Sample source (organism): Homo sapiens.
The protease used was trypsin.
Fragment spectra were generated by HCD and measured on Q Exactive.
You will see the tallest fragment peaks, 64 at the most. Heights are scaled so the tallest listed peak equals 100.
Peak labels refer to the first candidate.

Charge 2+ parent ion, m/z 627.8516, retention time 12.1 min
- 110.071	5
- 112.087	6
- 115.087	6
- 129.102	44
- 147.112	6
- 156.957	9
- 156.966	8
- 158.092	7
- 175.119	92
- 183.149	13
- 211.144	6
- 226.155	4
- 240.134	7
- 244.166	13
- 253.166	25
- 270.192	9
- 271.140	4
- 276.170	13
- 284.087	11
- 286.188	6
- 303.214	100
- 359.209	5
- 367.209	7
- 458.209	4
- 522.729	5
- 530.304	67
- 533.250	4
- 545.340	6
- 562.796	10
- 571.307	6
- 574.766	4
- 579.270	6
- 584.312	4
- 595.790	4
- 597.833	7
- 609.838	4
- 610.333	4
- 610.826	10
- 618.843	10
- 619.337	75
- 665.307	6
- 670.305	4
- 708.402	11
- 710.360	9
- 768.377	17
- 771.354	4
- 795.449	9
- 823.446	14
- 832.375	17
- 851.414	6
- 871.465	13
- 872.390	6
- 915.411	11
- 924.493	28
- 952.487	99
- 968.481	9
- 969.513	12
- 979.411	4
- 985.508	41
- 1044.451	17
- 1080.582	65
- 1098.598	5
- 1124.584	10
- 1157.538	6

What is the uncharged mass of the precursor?
From (m/z − 1.00728) × 2 we get 1253.689 Da.

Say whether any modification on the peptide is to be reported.
Negative.

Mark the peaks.
303.214: y2, 952.487: b7, 175.119: y1, 619.337: prec-NH3^2+, 1080.582: b8, 985.508: y7, 924.493: a7, 253.166: b2-NH3, 823.446: b6, 871.465: y6, 708.402: y5, 618.843: prec-H2O^2+, 562.796: y8-NH3^2+, 1124.584: y8-NH3, 795.449: a6, 710.360: b5, 270.192: b2, 968.481: y7-NH3, 367.209: b3-NH3, 158.092: y1-NH3, 112.087: imm. R-NH3, 545.340: y4, 571.307: y8^2+, 286.188: y2-NH3

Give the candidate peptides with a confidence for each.
IRNYYLEKR
Estimated probability: 99%
Next best: none close

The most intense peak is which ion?
m/z 303.214 is due to y2, that is, the last 2 residues (KR), charge 1+.

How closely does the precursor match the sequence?
Referenced to the computed m/z of 627.8513, the error is +0.5 ppm.